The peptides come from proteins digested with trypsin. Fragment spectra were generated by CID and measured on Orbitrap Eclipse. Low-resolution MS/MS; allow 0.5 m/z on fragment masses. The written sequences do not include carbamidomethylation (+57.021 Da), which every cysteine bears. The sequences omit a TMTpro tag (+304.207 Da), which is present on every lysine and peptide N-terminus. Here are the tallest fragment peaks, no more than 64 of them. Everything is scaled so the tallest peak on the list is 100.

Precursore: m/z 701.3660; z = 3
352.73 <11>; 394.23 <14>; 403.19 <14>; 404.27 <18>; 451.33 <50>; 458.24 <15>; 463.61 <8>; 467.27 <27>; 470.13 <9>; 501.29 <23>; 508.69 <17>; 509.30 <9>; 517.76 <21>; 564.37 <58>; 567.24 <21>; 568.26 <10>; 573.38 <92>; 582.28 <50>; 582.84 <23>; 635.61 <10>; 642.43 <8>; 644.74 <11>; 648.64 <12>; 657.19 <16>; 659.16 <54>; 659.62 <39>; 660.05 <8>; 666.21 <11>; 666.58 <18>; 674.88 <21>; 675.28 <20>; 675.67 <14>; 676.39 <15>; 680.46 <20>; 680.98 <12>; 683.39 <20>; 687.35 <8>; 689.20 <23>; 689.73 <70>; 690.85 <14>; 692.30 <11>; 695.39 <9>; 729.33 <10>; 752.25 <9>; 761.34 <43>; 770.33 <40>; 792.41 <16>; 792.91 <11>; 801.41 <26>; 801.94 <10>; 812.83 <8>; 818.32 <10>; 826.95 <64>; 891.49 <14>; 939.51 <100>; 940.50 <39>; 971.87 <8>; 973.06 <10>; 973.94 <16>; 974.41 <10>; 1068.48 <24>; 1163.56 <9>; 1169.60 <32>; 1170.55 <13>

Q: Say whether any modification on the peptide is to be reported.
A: The answer is no.

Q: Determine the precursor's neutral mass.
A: Using (m/z − 1.00728) × 3, the mass is 2101.076 Da.

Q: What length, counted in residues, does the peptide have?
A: Its length is 14 residues.

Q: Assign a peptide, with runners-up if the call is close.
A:
#1 VYHTQTEPIIDYYR (secure, 99%)

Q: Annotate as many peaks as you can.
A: 352.73 (b3(2+)) | 404.27 (b1) | 467.27 (b5(2+)) | 501.29 (y3) | 517.76 (b6(2+)) | 567.24 (y13(3+) or b2) | 573.38 (b7-H2O(2+)) | 582.28 (b7(2+)) | 695.39 (precursor-H2O(3+)) | 729.33 (y5) | 792.41 (b11-H2O(2+)) | 801.41 (b11(2+)) | 939.51 (y7) | 940.50 (y7 isotope) | 1068.48 (y8) | 1163.56 (b7) | 1169.60 (y9) | 1170.55 (y9 isotope)

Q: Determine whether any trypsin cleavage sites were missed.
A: There are none.

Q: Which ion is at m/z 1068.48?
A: The ion at m/z 1068.48 is y8, corresponding to the last 8 residues (EPIIDYYR), charge 1+.

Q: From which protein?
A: Adenylate kinase (adk, A0A291QEC6), residues 175 to 188.

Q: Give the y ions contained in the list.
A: y3, y5, y7, y8 and y9.